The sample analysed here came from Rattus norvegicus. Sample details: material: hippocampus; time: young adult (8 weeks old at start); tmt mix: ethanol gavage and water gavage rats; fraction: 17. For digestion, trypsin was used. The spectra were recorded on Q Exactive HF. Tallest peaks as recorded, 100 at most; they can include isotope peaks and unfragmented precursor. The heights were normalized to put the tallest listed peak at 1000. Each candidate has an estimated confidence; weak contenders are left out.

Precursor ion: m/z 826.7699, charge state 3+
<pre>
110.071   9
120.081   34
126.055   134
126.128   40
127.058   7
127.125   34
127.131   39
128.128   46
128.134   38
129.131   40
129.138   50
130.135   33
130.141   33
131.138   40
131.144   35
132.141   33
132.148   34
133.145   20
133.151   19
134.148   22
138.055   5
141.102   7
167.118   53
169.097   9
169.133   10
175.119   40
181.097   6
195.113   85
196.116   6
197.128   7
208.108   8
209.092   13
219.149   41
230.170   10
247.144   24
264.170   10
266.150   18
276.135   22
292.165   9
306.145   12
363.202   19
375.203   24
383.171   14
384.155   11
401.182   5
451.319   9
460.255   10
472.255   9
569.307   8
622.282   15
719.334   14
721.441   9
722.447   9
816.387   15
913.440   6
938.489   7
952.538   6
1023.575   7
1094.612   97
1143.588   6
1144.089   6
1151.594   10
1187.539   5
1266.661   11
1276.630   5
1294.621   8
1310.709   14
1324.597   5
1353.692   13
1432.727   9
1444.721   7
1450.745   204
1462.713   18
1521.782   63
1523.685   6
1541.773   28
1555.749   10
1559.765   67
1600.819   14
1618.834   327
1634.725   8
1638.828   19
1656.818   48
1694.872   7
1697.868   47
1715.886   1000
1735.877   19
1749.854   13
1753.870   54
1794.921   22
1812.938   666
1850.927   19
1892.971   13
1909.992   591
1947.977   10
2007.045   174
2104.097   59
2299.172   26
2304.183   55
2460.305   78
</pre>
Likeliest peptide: VFQPPPPPPAPSGDAATEK[+304.2071]DR
Confidence in the match: 0.99
Elemental formula: C105[13C]7H173N27[15N]2O34
Calculated monoisotopic mass: 2477.2875 Da
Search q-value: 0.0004
Order not fixed by the main ion series: V1-F2, G13-D14, T17-E18, K19-D20
Fragment matches: F immonium = 120.081, reporter = 126.128, reporter = 127.125, reporter = 127.131, reporter = 128.128, reporter = 128.134, reporter = 129.131, reporter = 129.138, reporter = 130.135, reporter = 130.141, reporter = 131.138, reporter = 131.144, reporter = 132.141, reporter = 132.148, reporter = 133.145, reporter = 133.151, reporter = 134.148, PA-CO internal = 141.102, PP-CO internal = 167.118, PA internal = 169.097, y1 = 175.119, PP internal = 195.113, PP internal isotope = 196.116, a2 = 219.149, b2 = 247.144, PPA internal = 266.150, FQ internal = 276.135, PPP internal = 292.165, PPPA internal = 363.202, b3 = 375.203, PPPPA internal = 460.255, b4 = 472.255, b5 = 569.307, y3 = 722.447, y5 = 952.538, y6 = 1023.575, y7 = 1094.612, b20-H2O++ = 1143.588, b20-H2O++ isotope = 1144.089, y9 = 1266.661, y10 = 1353.692, y11-H2O = 1432.727, y11 = 1450.745, y12 = 1521.782, y13-H2O = 1600.819, y13 = 1618.834, y14-H2O = 1697.868, y14 = 1715.886, y15-H2O = 1794.921, y15 = 1812.938, y16-NH3 = 1892.971, y16 = 1909.992, y17 = 2007.045, y18 = 2104.097, b20 = 2304.183